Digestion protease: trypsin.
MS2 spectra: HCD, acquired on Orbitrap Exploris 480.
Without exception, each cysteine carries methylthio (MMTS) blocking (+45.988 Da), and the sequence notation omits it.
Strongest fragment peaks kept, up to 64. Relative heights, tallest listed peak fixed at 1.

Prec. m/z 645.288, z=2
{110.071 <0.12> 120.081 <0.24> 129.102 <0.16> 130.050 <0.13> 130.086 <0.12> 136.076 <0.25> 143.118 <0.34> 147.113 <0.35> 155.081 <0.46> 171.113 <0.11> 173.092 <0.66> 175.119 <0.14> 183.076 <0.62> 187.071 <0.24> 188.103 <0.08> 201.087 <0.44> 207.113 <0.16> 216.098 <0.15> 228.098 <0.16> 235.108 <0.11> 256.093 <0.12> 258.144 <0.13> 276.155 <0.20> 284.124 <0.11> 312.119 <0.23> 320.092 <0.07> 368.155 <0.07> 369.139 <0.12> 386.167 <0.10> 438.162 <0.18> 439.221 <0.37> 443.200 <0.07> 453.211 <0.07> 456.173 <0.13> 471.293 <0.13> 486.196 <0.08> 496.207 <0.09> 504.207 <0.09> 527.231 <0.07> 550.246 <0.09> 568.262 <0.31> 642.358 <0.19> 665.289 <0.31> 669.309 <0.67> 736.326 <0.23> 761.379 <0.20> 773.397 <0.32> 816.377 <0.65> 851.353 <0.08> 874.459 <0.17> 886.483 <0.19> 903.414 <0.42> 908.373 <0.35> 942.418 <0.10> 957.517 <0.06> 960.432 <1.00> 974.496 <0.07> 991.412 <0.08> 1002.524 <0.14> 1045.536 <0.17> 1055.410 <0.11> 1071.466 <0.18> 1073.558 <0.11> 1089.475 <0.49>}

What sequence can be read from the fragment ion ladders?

A precursor at m/z 645.288 with charge 2+ means a neutral mass of 1288.561 Da.

From the C-terminus, the y series, with water plus one proton (19.018) as its origin:
y1 147.113: +128.095 = K
y2 276.155: +129.042 = E
y3 439.221: +163.066 = Y
y4 568.262: +129.041 = E
y5 669.309: +101.047 = T
y6 816.377: +147.068 = F
y7 903.414: +87.037 = S
y8 960.432: +57.018 = G
y9 1089.475: +129.043 = E
From the last y ion to the intact peptide (MH+): 200.09 = a gap that fits A + E (order open)

That gives <gap 200.09>EGSFTEYEK; these steps do not settle the rest.

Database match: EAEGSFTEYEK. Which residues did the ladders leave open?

- EA: calculated 200.080, observed 200.09
The peptide's calculated mass is 1288.546 Da.

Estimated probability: 0.90
Fragment annotation: y(8) at 960.432 | y(5) at 669.309 | a(2) at 173.092 | y(6) at 816.377 | b(2)-18 at 183.076 | y(9) at 1089.475 | b(2) at 201.087 | y(7) at 903.414 | y(3) at 439.221 | y(1) at 147.113 | y(4) at 568.262 | Imm-Y at 136.076 | int. EG at 187.071 | Imm-F at 120.081 | b(3)-18 at 312.119 | y(2) at 276.155 | y(9)-18 at 1071.466 | int. SF-28 at 207.113 | y(1)-18 at 129.102 | y(2)-18 at 258.144 | b(5)-18 at 456.173 | b(4)-18 at 369.139 | y(1)-17 at 130.086 | int. SF at 235.108 | y(8)-18 at 942.418 | y(4)-18 at 550.246 | y(7)-18(2+) at 443.200